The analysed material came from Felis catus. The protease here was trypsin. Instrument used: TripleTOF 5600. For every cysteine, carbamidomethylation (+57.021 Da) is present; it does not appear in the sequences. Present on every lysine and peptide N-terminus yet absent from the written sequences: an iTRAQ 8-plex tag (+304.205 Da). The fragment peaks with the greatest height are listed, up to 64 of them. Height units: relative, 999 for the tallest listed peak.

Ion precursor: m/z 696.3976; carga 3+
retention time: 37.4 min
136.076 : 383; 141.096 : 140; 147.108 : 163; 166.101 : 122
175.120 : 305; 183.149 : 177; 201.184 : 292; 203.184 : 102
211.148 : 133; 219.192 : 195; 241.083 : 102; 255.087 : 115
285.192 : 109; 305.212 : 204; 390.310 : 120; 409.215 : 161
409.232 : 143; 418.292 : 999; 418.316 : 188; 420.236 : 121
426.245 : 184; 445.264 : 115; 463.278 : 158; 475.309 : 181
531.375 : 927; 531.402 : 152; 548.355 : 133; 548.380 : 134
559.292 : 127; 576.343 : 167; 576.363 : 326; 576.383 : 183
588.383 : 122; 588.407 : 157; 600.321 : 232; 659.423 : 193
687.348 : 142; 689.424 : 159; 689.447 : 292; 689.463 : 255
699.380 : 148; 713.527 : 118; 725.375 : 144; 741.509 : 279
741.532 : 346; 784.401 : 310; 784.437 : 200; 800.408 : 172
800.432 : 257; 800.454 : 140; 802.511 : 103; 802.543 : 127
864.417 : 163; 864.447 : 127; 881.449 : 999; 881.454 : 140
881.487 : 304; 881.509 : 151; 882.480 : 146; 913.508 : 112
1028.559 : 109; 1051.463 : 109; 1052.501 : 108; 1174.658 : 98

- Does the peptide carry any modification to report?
  Nope.

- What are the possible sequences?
  1. TGLLLQEDITVSSPGPR (0.99)

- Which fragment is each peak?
  - y(1), 175.120
- y(4), 426.245
- y(6), 600.321
- y(7), 699.380
- y(8), 800.432
- y(9), 913.508
- b(2), 463.278
- b(3), 576.363
- b(4), 689.447
- b(5), 802.543
- b(8), 1174.658
- y(4)-NH3, 409.215
- b(2)-H2O, 445.264
- a(3), 548.380
- intact tag, 305.212

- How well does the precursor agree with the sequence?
  Calculation gives m/z 696.3932, hence an error of +6.4 ppm.

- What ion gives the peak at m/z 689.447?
  m/z 689.447 represents b(4), namely the first 4 residues (TGLL), charge 1+.

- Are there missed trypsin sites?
  No, none.